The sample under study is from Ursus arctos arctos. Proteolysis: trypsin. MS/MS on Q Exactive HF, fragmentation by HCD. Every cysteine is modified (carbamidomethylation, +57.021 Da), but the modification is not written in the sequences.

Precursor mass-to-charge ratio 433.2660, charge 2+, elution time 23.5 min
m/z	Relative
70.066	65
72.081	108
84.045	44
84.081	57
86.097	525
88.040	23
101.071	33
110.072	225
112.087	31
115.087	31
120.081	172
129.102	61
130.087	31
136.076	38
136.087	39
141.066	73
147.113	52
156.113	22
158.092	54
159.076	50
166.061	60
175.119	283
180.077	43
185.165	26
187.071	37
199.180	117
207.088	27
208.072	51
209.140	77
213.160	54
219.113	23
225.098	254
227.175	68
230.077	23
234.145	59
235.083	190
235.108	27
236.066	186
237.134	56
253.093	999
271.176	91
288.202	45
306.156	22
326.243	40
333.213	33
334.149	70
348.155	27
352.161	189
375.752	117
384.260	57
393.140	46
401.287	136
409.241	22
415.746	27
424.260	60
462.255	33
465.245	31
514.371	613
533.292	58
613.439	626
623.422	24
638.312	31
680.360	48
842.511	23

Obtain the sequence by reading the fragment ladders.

The precursor, m/z 433.2660 with charge state 2+, has neutral mass 864.517 Da.

Take water plus a proton (19.018) as the start and read the y series from the C-terminus:
y1 175.119: +156.101 = R
y2 288.202: +113.083 = L/I
y3 401.287: +113.085 = L/I
y4 514.371: +113.084 = L/I
y5 613.439: +99.068 = V
Beyond the last y ion, up to the whole peptide (MH+): 252.09 = perhaps D + H (order unknown)

b-ion ladder, read starting at the N-terminus, from a single proton (1.007):
b2 253.093: +252.086 = perhaps D + H (order unknown)
b3 352.161: +99.068 = V
b4 465.245: +113.084 = L/I
Taking water and the last b ion from MH+ leaves 382.27 = an unread stretch

Sequence with mass gaps: <252.086>VLLLR. Each L may be isoleucine.

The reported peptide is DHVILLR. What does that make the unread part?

252.086: DH, 252.086 by calculation
Calculated mass 864.518 Da; observed 864.517 Da.

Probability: 0.99
Fragment matches: 175.119 [y1], 288.202 [y2], 401.287 [y3], 514.371 [y4], 613.439 [y5], 375.752 [y6^2+], 253.093 [b2], 352.161 [b3], 465.245 [b4], 158.092 [y1-17], 271.176 [y2-17], 384.260 [y3-17], 235.083 [b2-18], 334.149 [b3-18], 88.040 [a1], 225.098 [a2], 424.260 [parent-18^2+], 185.165 [internal-VI-28], 199.180 [internal-IL-28], 209.140 [internal-HV-28], 213.160 [internal-VI], 227.175 [internal-IL], 237.134 [internal-HV], 326.243 [internal-VIL], 72.081 [Imm-V], 86.097 [Imm-L/I], 110.072 [Imm-H], 112.087 [Imm-R-17]
Probable co-eluting peptide: ADFAEVSK (2+, m/z 433.72): 147.113 [y1], 187.071 [b2], 234.145 [y2], 333.213 [y3], 462.255 [y4], 533.292 [y5], 680.360 [y6]